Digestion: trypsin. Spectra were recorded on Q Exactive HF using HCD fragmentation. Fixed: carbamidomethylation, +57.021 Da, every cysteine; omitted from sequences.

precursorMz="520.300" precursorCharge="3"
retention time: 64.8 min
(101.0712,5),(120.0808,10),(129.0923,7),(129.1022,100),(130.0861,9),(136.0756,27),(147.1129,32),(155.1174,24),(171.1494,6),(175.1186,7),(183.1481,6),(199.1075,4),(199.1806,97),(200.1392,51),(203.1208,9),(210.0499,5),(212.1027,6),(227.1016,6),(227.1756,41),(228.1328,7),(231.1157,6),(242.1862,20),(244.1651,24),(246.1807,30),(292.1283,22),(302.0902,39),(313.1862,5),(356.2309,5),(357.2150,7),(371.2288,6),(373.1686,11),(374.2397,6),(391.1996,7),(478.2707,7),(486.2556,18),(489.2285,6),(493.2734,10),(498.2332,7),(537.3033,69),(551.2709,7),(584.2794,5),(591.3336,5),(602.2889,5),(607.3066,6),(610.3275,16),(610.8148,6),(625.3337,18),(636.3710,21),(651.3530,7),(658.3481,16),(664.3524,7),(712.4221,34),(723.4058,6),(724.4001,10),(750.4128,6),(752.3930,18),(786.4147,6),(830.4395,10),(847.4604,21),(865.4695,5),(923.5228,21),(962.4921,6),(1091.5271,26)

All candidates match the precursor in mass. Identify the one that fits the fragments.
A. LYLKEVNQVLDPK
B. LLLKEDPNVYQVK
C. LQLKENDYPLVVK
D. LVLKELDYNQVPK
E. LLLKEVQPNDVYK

B. Count the b and y ions that match: 3 for A, 13 for B, 3 for C, 3 for D and 6 for E.

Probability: 99%
Peak assignments:
| m/z | ion |
|---|---|
| 101.0712 | Q immonium |
| 129.1022 | y1-18 |
| 130.0861 | y1-17 |
| 136.0756 | Y immonium |
| 147.1129 | y1 |
| 199.1806 | a2 |
| 200.1392 | internal QV-28 |
| 212.1027 | internal PN |
| 227.1756 | b2 |
| 228.1328 | internal QV |
| 242.1862 | internal LK |
| 246.1807 | y2 |
| 292.1283 | internal YQ |
| 356.2309 | y3-18 |
| 357.2150 | y3-17 |
| 371.2288 | internal LKE |
| 373.1686 | internal KED |
| 374.2397 | y3 |
| 391.1996 | internal VYQ |
| 486.2556 | internal LKED |
| 537.3033 | y4 |
| 602.2889 | internal PNVYQ |
| 636.3710 | y5 |
| 658.3481 | y11-17^2 |
| 712.4221 | b6 |
| 723.4058 | y12^2 |
| 750.4128 | y6 |
| 830.4395 | y7-17 |
| 847.4604 | y7 |
| 923.5228 | b8 |
| 962.4921 | y8 |
| 1091.5271 | y9 |